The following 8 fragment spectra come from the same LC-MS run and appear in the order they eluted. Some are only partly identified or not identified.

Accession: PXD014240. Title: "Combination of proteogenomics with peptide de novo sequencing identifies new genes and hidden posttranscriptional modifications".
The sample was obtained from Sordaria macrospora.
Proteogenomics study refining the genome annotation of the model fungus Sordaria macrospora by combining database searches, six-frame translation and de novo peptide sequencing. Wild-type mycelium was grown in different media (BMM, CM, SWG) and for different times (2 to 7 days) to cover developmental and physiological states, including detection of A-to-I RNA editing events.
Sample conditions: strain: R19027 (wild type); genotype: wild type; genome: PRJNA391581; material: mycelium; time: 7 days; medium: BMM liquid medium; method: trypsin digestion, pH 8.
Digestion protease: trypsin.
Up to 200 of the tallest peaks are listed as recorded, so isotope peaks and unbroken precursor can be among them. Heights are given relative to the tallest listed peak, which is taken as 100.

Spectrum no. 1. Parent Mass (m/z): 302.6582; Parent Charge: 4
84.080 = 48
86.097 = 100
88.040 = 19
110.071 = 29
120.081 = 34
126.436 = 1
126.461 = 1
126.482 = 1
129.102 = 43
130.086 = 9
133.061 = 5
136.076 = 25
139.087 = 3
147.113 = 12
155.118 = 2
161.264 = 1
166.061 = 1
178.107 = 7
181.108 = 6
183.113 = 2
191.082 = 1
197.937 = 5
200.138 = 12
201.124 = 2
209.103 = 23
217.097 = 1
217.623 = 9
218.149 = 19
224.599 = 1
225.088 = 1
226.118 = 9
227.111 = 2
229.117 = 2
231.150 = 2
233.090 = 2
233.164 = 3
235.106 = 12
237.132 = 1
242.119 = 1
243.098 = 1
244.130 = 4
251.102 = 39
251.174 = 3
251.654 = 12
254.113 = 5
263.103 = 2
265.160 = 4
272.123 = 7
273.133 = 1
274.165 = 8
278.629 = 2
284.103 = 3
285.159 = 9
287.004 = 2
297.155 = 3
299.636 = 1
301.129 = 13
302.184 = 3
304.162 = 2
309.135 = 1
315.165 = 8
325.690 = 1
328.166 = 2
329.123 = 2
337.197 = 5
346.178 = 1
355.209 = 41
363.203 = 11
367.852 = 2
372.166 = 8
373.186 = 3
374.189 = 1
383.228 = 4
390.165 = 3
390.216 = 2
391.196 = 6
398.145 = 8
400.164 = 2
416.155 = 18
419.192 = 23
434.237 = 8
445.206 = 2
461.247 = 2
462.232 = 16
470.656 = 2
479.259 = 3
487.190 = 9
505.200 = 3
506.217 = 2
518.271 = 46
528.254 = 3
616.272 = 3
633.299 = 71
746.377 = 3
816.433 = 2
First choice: AKDFIDYHAK, 0.99
PTMs: none
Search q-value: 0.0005
Protein match: Phosphopantothenate-cysteine ligase (SMACR_05243, A0A8S8ZTD0)
Residues: 39-48
Organism: Sordaria macrospora
Residues whose order the peaks leave open: A1-K2
Assigned peaks: 147.113: y1 | 218.149: y2 | 355.209: y3 | 178.107: y3²⁺ | 518.271: y4 | 633.299: y5 | 746.377: y6 | 200.138: b2 | 315.165: b3 | 462.232: b4 | 129.102: y1-H2O | 130.086: y1-NH3 | 201.124: y2-NH3 | 337.197: y3-H2O | 616.272: y5-NH3 | 183.113: b2-NH3 | 297.155: b3-H2O | 445.206: b4-NH3 | 434.237: a4 | 181.108: int HA-CO | 209.103: int HA | 229.117: int ID | 235.106: int DF-CO | 244.130: int KD | 263.103: int DF | 273.133: int YH-CO | 301.129: int YH | 372.166: int YHA | 391.196: int KDF | 416.155: int DYH | 487.190: int DYHA | 84.080: imm K-NH3 | 86.097: imm L/I | 88.040: imm D | 110.071: imm H | 120.081: imm F | 136.076: imm Y

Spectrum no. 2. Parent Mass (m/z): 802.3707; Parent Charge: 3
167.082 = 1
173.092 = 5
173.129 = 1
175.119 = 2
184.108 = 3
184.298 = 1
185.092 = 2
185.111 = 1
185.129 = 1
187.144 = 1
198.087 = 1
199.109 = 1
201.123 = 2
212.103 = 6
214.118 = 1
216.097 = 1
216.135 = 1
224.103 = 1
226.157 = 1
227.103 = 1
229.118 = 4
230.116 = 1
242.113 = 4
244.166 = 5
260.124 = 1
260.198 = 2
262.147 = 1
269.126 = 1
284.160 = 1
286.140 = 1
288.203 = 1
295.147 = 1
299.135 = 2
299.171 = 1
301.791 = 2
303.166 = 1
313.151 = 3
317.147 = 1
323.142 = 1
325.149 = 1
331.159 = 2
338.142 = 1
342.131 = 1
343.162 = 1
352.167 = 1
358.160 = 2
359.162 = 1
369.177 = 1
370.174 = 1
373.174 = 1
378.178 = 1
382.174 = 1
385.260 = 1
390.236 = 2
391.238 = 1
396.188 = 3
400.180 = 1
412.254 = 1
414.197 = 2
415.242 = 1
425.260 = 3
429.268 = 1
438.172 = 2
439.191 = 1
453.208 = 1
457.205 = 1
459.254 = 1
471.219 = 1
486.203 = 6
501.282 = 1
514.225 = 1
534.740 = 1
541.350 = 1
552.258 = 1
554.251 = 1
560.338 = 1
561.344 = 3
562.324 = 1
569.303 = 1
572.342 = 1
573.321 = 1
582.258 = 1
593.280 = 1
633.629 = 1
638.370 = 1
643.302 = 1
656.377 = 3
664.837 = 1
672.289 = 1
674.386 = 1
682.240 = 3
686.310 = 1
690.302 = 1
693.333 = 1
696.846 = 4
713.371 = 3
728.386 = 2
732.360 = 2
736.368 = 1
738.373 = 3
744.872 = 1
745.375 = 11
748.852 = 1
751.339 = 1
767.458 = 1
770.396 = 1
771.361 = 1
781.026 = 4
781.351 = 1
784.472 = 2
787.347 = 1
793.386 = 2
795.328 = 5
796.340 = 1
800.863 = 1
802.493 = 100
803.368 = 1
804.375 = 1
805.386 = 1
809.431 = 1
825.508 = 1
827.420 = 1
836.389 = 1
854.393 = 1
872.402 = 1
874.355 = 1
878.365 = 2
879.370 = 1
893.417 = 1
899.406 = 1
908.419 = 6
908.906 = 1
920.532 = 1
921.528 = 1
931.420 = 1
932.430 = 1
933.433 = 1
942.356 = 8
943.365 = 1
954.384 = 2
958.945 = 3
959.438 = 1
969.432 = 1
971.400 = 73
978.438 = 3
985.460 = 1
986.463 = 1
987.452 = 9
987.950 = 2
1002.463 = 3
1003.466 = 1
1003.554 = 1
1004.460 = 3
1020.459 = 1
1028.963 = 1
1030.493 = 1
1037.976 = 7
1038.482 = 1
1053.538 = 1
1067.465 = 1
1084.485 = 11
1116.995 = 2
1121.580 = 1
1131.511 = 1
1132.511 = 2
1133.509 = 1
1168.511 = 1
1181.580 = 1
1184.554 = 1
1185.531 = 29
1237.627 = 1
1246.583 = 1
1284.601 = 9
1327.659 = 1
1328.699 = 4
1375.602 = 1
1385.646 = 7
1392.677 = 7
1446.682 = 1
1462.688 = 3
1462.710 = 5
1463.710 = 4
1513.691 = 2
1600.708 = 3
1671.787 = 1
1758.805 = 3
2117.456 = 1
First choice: AGGHDEDLM[Oxidation]PEDNSGYKLSQPK as its M+1 isotope, 0.75
Assigned peaks: 244.166: y2 | 459.254: y4 | 572.342: y5 | 1121.580: y10 | 1462.710: y13 | 805.386: y14²⁺ | 323.142: b4 | 438.172: b5 | 682.240: b7 | 795.328: b8 | 942.356: b9 | 878.365: b9-CH4SO | 879.370: b9-CH4SO isotope | 943.365: b9 isotope | 1463.710: y13 isotope

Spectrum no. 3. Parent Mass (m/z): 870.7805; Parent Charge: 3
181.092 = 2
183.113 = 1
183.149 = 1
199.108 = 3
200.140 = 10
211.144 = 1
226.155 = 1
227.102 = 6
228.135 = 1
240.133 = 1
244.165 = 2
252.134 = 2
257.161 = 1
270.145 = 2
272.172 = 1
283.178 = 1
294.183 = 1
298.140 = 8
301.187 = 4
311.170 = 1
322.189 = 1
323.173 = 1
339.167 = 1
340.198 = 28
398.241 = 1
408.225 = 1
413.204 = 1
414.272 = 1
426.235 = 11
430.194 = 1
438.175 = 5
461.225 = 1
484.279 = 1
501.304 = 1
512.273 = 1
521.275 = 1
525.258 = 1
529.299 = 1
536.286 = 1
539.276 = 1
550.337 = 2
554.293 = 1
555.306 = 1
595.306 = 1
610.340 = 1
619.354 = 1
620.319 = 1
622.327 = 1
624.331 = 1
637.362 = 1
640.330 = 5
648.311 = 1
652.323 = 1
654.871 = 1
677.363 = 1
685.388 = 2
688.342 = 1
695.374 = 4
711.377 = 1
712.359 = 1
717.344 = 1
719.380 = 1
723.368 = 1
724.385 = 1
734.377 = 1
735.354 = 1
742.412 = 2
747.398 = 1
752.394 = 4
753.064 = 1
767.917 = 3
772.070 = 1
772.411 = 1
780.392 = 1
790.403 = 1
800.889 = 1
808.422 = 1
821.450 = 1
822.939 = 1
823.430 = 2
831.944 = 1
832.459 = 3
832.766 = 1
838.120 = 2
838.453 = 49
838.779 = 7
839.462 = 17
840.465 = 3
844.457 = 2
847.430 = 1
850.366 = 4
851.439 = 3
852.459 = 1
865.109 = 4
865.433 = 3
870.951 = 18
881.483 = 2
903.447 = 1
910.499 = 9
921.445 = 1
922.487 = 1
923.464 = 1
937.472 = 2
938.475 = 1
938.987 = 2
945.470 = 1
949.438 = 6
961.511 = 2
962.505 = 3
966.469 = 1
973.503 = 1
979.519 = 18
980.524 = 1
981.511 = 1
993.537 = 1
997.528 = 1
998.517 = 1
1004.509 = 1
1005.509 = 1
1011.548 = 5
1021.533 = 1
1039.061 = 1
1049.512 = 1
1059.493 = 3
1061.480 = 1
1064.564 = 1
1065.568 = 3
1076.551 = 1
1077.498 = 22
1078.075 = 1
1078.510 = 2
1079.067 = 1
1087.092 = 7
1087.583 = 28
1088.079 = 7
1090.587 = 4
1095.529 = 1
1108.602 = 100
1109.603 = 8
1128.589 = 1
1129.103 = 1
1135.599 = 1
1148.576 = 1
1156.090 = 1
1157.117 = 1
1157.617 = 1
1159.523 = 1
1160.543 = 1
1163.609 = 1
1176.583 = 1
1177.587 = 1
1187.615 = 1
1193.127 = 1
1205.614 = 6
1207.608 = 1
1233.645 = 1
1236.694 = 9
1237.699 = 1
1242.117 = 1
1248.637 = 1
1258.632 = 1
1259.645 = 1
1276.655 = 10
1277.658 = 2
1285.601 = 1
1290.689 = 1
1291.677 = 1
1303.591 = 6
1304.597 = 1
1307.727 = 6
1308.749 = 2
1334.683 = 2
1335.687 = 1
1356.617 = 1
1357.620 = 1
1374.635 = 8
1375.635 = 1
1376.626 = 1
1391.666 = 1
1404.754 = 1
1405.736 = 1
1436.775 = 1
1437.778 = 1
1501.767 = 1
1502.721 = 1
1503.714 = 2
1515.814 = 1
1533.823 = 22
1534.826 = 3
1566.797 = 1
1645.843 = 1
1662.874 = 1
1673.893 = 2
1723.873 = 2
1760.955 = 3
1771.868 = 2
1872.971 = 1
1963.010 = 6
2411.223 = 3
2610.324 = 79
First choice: KAGT[Phospho]PLSDVQPEAKPTAPGPSSLGPK, 0.98
PTMs: phosphorylation on T4
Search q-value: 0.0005
Protein match: Methyltransferase (SMACR_01942, A0A8S8ZGM6)
Residues: 8-33
Organism: Sordaria macrospora
Residues whose order the peaks leave open: K1-A2, P5-L6, P20-S21, P25-K26
Assigned peaks: 244.165: y2 | 301.187: y3 | 414.272: y4 | 501.304: y5 | 685.388: y7 | 742.412: y8 | 910.499: y10 | 1011.548: y11 | 1108.602: y12 | 1236.694: y13 | 1307.727: y14 | 1436.775: y15 | 1533.823: y16 | 1760.955: y18 | 1963.010: y20 | 1087.092: y22²⁺ | 1177.587: y23²⁺ | 200.140: b2 | 257.161: b3 | 438.175: b4 | 648.311: b6 | 735.354: b7 | 850.366: b8 | 949.438: b9 | 1077.498: b10 | 1303.591: b12 | 1374.635: b13 | 1502.721: b14 | 1771.868: b17 | 226.155: y2-H2O | 283.178: y3-H2O | 484.279: y5-NH3 | 821.450: y9-H2O | 993.537: y11-H2O | 1090.587: y12-H2O | 610.340: y13-NH3²⁺ | 1515.814: y16-H2O | 822.939: y17-NH3²⁺ | 973.503: y20-NH3²⁺ | 1078.075: y22-H2O²⁺ | 1128.589: y23-H3PO4²⁺ | 1157.117: y24-H3PO4²⁺ | 183.113: b2-NH3 | 240.133: b3-NH3 | 340.198: b4-H3PO4 | 550.337: b6-H3PO4 | 637.362: b7-H3PO4 | 752.394: b8-H3PO4 | 426.235: b9-H3PO4²⁺ | 979.519: b10-H3PO4 | 1059.493: b10-H2O | 1205.614: b12-H3PO4 | 1276.655: b13-H3PO4 | 1356.617: b13-H2O | 1404.754: b14-H3PO4 | 1673.893: b17-H3PO4 | 620.319: a6 | 921.445: a9 | 838.120: precursor-H3PO4³⁺ | 865.109: precursor-NH3³⁺ | 2610.324: precursor | 183.149: int PL-CO | 199.108: int PT | 211.144: int PL | 227.102: int PE | 228.135: int VQ | 252.134: int PGP | 270.145: int PTA | 298.140: int PEA | 323.173: int APGP | 339.167: int PGPS | 398.241: int AKPT | 413.204: int PLSD | 430.194: int SDVQ | 512.273: int PLSDV | 521.275: int PTAPGP | 624.331: int PEAKPT | 640.330: int PLSDVQ | 980.524: b10-H3PO4 isotope | 1078.510: b10 isotope | 1109.603: y12 isotope | 1237.699: y13 isotope | 1277.658: b13-H3PO4 isotope | 1304.597: b12 isotope | 1357.620: b13-H2O isotope | 1375.635: b13 isotope | 1437.778: y15 isotope | 1503.714: b14 isotope | 1534.826: y16 isotope

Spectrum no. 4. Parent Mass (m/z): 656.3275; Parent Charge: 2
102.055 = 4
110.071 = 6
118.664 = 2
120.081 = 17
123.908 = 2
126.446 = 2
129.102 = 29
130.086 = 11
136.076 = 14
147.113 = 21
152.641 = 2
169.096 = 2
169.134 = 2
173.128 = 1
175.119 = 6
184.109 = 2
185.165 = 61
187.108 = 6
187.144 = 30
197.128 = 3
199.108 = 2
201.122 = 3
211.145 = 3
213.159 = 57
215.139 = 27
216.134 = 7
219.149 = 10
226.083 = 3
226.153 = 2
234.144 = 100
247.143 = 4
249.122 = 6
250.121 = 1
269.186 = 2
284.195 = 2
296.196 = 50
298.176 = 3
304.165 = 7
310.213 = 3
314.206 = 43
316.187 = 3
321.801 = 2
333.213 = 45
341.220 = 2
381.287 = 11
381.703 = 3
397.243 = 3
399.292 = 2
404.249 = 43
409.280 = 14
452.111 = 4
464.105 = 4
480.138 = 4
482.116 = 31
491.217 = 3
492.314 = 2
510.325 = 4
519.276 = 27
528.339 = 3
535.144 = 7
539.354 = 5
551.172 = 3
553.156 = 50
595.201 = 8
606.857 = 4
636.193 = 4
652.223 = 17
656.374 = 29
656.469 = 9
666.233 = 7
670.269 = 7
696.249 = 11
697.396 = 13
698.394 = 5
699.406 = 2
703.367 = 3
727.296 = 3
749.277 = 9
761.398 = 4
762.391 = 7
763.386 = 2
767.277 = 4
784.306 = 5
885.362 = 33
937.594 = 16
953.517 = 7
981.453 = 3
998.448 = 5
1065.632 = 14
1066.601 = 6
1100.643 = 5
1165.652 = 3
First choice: VLTITGGC[Trioxidation]DAVSK, 0.90
PTMs: trioxidation on C8
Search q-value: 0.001
Protein match: K Homology domain-containing protein (SMACR_00067, A0A8S8ZHL5)
Residues: 96-108
Organism: Sordaria macrospora
Residues whose order the peaks leave open: V1-L2
Assigned peaks: 147.113: y1 | 234.144: y2 | 333.213: y3 | 404.249: y4 | 519.276: y5 | 670.269: y6 | 727.296: y7 | 784.306: y8 | 885.362: y9 | 998.448: y10 | 213.159: b2 | 314.206: b3 | 528.339: b5 | 129.102: y1-H2O | 130.086: y1-NH3 | 216.134: y2-H2O | 316.187: y3-NH3 | 491.217: y10-NH3²⁺ | 296.196: b3-H2O | 409.280: b4-H2O | 510.325: b5-H2O | 185.165: a2 | 169.096: int VS-H2O | 187.108: int VS | 187.144: int LT-CO | 197.128: int LT-H2O | 215.139: int LT

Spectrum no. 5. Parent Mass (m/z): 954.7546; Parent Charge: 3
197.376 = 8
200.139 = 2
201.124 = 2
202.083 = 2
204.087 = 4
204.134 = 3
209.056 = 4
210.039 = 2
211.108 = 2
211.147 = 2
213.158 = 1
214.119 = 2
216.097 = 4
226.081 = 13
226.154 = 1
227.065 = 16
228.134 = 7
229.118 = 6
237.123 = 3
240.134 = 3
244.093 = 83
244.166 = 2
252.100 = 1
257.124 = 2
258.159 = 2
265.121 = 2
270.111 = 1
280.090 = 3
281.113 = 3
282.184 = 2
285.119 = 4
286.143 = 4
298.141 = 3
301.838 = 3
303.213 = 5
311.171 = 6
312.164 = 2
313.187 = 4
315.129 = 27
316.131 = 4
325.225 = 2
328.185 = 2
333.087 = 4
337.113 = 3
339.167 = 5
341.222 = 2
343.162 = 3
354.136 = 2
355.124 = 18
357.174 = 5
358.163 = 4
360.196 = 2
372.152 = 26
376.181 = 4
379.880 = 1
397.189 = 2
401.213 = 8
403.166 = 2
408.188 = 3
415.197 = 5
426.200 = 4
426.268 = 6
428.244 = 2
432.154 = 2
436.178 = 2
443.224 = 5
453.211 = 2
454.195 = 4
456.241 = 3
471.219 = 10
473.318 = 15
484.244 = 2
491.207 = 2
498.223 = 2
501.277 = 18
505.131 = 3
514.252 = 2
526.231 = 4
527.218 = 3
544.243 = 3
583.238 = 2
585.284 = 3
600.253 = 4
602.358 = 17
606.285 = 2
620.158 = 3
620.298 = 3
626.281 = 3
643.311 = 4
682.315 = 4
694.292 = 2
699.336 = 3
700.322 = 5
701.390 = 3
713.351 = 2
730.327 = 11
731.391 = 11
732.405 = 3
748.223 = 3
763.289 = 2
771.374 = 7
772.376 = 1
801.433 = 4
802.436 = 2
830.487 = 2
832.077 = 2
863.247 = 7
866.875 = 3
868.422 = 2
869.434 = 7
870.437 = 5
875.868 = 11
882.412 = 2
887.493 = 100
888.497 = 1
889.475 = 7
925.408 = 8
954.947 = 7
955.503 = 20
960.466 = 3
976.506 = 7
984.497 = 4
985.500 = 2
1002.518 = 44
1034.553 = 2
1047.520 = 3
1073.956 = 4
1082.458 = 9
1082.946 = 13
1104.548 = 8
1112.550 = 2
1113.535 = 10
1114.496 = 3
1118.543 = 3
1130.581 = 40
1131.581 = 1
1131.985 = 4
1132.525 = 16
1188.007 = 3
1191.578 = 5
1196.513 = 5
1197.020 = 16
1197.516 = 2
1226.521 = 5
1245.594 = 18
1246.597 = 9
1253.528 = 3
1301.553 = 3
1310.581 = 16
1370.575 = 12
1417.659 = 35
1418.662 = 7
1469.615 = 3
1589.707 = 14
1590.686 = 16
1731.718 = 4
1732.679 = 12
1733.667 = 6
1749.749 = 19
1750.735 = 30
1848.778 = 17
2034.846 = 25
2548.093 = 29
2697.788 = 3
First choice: DQAGVEVEWVC[Carbamidomethyl]GDGDDQN[Deamidated]GVEEGLKR, 0.99
PTMs: carbamidomethylation on C11 and deamidation on N18
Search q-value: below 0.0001
Protein match: Glyoxylate reductase (SMACR_03031, A0A8S8ZVV4)
Residues: 232-257
Organism: Sordaria macrospora
Residues whose order the peaks leave open: D1-Q2, G12-D13, G14-D15, G23-L24, K25-R26
Assigned peaks: 303.213: y2 | 473.318: y4 | 602.358: y5 | 731.391: y6 | 830.487: y7 | 887.493: y8 | 1002.518: y9 | 1130.581: y10 | 1245.594: y11 | 1417.659: y13 | 1589.707: y15 | 1749.749: y16 | 1848.778: y17 | 2034.846: y18 | 1082.458: y19²⁺ | 1131.985: y20²⁺ | 1196.513: y21²⁺ | 2548.093: y23 | 244.093: b2 | 315.129: b3 | 372.152: b4 | 471.219: b5 | 600.253: b6 | 699.336: b7 | 1113.535: b10 | 1732.679: b16 | 200.139: y3-NH3²⁺ | 984.497: y9-H2O | 1112.550: y10-H2O | 700.322: y13-H2O²⁺ | 1731.718: y16-H2O | 1073.956: y19-NH3²⁺ | 1188.007: y21-NH3²⁺ | 1301.553: y24-NH3²⁺ | 226.081: b2-H2O | 227.065: b2-NH3 | 354.136: b4-H2O | 355.124: b4-NH3 | 453.211: b5-H2O | 454.195: b5-NH3 | 583.238: b6-NH3 | 682.315: b7-NH3 | 216.097: a2 | 443.224: a5 | 201.124: int VE-CO | 211.108: int VE-H2O | 228.134: int AGV | 229.118: int VE | 257.124: int QAG | 328.185: int VEV | 333.087: int C[Carbamidomethyl]GD | 357.174: int AGVE | 358.163: int EVE | 397.189: int VEW-H2O | 415.197: int VEW | 432.154: int VC[Carbamidomethyl]GD | 544.243: int EVEW | 316.131: b3 isotope | 888.497: y8 isotope | 985.500: y9-H2O isotope | 1131.581: y10 isotope | 1246.597: y11 isotope | 1418.662: y13 isotope

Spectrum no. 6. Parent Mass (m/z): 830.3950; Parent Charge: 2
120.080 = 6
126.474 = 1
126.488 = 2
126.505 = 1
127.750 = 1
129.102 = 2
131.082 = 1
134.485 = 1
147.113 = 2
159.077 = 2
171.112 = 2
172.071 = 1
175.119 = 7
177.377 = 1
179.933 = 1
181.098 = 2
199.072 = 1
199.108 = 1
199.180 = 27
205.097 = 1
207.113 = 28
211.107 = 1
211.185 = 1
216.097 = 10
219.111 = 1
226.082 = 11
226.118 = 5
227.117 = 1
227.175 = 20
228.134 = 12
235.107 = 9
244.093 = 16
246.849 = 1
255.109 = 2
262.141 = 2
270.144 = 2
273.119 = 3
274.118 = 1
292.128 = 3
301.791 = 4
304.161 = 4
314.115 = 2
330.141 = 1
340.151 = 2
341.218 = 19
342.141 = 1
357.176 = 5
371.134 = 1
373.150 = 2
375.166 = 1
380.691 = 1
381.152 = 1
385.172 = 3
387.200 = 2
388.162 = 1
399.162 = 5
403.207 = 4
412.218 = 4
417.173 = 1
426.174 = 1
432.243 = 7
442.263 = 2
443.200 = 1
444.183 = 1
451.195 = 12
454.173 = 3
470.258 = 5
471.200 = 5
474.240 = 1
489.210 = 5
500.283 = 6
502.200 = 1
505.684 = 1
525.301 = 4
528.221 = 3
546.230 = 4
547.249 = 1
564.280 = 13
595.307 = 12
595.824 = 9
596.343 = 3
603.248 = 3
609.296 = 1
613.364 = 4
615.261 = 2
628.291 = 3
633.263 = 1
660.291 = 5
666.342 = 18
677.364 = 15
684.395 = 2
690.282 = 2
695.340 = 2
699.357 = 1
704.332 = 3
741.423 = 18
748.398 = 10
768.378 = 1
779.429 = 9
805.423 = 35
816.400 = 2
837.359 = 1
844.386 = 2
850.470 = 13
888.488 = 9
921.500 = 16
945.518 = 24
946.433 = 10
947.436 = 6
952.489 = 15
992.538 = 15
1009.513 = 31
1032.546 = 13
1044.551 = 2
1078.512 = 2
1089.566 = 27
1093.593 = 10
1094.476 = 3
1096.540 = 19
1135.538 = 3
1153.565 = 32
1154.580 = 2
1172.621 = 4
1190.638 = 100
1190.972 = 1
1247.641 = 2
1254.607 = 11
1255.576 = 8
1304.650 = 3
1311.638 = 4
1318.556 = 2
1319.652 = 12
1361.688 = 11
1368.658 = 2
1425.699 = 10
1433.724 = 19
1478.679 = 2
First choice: SFGGGTGSGFGALLM[Oxidation]ER, 0.99
PTMs: oxidation on M15
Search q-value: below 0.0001
Protein match: Tubulin alpha chain (SMACR_08161, A0A8S8ZBB6)
Residues: 49-65
Organism: Sordaria macrospora
Residues whose order the peaks leave open: S1-F2
Assigned peaks: 175.119: y1 | 304.161: y2 | 451.195: y3 | 564.280: y4 | 677.364: y5 | 748.398: y6 | 805.423: y7 | 952.489: y8 | 1009.513: y9 | 1096.540: y10 | 1153.565: y11 | 1254.607: y12 | 1311.638: y13 | 1368.658: y14 | 235.107: b2 | 292.128: b3 | 387.200: y3-CH4SO | 500.283: y4-CH4SO | 547.249: y4-NH3 | 613.364: y5-CH4SO | 741.423: y7-CH4SO | 888.488: y8-CH4SO | 945.518: y9-CH4SO | 1032.546: y10-CH4SO | 1089.566: y11-CH4SO | 1247.641: y13-CH4SO | 1304.650: y14-CH4SO | 704.332: y15-H2O²⁺ | 274.118: b3-H2O | 388.162: b5-H2O | 489.210: b6-H2O | 546.230: b7-H2O | 633.263: b8-H2O | 690.282: b9-H2O | 837.359: b10-H2O | 207.113: a2 | 172.071: int GGG | 216.097: int GGT | 273.119: int GGGT | 120.080: imm F

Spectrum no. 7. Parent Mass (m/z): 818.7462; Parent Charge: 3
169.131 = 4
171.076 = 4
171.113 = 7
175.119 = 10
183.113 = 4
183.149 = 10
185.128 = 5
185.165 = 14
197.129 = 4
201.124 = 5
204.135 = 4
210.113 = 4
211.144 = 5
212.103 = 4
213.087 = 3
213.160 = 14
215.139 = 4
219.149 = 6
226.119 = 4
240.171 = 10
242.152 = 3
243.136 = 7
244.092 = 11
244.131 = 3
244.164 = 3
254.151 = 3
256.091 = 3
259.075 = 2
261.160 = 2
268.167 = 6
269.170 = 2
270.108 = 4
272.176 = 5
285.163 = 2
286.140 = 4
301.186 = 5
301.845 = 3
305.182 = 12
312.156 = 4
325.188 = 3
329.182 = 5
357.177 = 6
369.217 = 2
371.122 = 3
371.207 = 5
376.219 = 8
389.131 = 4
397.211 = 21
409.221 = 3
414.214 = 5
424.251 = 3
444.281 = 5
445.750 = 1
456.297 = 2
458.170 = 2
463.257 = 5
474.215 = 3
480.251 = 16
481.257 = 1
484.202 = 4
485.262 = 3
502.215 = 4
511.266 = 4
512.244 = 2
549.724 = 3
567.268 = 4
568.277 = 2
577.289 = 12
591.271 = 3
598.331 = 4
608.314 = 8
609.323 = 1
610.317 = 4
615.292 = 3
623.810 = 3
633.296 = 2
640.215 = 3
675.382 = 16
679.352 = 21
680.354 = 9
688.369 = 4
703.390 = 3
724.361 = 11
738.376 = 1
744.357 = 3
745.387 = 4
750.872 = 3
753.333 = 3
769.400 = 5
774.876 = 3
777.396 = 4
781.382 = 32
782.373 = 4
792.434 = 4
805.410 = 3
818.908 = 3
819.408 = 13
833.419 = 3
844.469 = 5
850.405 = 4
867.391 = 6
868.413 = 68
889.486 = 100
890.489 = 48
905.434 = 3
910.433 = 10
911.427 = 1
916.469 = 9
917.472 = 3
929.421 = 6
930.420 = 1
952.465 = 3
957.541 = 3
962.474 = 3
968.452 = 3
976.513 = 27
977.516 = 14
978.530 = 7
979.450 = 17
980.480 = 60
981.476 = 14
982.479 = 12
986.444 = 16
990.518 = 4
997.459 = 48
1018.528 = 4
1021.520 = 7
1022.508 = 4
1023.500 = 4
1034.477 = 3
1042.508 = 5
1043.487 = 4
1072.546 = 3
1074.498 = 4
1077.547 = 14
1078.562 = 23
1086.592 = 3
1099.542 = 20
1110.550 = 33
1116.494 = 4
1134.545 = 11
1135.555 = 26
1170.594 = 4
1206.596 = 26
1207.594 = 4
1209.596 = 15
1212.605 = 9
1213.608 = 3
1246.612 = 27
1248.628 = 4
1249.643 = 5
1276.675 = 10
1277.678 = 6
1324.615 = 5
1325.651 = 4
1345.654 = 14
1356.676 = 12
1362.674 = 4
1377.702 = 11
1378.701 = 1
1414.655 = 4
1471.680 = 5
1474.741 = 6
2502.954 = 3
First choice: unidentified

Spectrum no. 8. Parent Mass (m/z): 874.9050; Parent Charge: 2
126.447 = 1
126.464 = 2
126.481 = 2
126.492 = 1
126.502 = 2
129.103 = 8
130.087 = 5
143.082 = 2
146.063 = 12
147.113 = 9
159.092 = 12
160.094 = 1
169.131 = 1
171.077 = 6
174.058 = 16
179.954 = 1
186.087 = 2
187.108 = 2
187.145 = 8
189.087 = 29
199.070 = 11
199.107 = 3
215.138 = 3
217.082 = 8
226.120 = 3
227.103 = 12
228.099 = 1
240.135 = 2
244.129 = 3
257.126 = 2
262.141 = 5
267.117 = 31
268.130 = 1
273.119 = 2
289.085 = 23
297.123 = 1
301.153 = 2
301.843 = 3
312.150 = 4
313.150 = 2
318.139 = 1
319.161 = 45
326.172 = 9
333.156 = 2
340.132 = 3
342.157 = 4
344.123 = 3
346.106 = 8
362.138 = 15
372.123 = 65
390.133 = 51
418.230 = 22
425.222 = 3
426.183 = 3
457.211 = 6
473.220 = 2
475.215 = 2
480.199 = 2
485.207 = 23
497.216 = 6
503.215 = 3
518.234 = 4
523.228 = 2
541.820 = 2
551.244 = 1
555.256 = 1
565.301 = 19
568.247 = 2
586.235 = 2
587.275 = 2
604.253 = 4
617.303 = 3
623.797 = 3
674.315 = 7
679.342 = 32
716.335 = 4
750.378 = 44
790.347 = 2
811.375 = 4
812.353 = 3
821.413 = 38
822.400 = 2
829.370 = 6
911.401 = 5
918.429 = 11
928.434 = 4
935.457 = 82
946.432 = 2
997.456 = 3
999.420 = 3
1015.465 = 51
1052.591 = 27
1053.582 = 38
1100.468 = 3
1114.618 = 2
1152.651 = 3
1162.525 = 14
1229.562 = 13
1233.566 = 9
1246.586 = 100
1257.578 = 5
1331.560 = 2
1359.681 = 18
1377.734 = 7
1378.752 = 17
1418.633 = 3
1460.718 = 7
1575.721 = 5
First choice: AATSGQAFPQSVFDHW, 0.90
PTMs: none
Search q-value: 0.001
Protein match: Elongation factor 2 (SMACR_00852, A0A8S9A7J5)
Residues: 787-802
Organism: Sordaria macrospora
Residues whose order the peaks leave open: G5-Q6, S11-V12, F13-D14, H15-W16
Assigned peaks: 342.157: y2 | 604.253: y4 | 790.347: y6 | 918.429: y7 | 1015.465: y8 | 1162.525: y9 | 1233.566: y10 | 1418.633: y12 | 143.082: b2 | 244.129: b3 | 587.275: b7 | 586.235: y4-H2O | 997.456: y8-H2O | 226.120: b3-H2O | 716.335: b8-H2O | 159.092: imm W | 160.094: imm W isotope